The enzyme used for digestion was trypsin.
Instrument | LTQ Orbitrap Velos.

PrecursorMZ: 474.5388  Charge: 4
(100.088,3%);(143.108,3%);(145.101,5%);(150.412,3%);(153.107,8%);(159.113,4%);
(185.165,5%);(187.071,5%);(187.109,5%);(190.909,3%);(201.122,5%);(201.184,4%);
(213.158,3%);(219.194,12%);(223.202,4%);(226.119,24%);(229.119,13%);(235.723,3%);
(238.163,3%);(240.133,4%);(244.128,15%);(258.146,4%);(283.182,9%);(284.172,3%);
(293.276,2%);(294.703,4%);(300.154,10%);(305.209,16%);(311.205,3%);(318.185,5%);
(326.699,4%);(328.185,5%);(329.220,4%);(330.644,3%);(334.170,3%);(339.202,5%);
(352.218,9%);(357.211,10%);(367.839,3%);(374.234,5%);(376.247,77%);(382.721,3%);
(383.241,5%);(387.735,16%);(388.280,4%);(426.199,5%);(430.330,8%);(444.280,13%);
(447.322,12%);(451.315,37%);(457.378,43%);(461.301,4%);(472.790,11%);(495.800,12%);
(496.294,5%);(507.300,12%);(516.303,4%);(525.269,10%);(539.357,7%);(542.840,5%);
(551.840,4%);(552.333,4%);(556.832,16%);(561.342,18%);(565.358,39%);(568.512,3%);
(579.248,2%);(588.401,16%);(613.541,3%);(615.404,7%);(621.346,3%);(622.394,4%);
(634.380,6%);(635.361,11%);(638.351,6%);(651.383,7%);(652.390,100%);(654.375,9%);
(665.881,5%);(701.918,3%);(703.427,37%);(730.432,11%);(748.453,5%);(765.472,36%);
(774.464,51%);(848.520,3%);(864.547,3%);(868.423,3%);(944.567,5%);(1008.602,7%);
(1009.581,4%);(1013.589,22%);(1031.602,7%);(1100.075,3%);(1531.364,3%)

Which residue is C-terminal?
Lysine [K].

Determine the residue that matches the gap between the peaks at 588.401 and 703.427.
The step is 115.026; aspartate (D) has residue mass 115.027 and matches it.

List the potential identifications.
* (itraq8)-AVLDALGSVLSNK(itraq8) - 0.99

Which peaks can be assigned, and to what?
652.39 y3; 376.25 b1; 774.46 b5; 565.36 y2; 703.43 b4; 451.32 y1; 765.47 y4; 226.12 int GSV-H2O; 1013.59 b8-H2O; 561.34 y8++; 305.21 cleaved tag; 588.40 b3; 244.13 int GSV; 229.12 int LD; 495.80 y7-H2O++; 447.32 a2; 635.36 y3-NH3; 357.21 int LGSV; 300.15 int LDA; 654.38 y10++; 283.18 y2++; 1008.60 y7; 1031.60 b8; 634.38 y3-H2O; 748.45 y4-NH3; 318.19 y3-NH3++; 187.07 int DA; 383.24 y4++; 201.12 int LS; 944.57 b7; 185.17 int VL-CO; 374.23 y4-H2O++; 187.11 int SV; 496.29 y7-NH3++; 328.19 int VLD; 552.33 y8-H2O++; 326.70 y3++; 159.11 int SV-CO; 240.13 int LGS-H2O; 258.15 int LGS; 213.16 int VL; 864.55 y5; 701.92 y11-H2O++

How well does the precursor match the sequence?
Against the calculated m/z of 474.5410, the error is -4.6 ppm.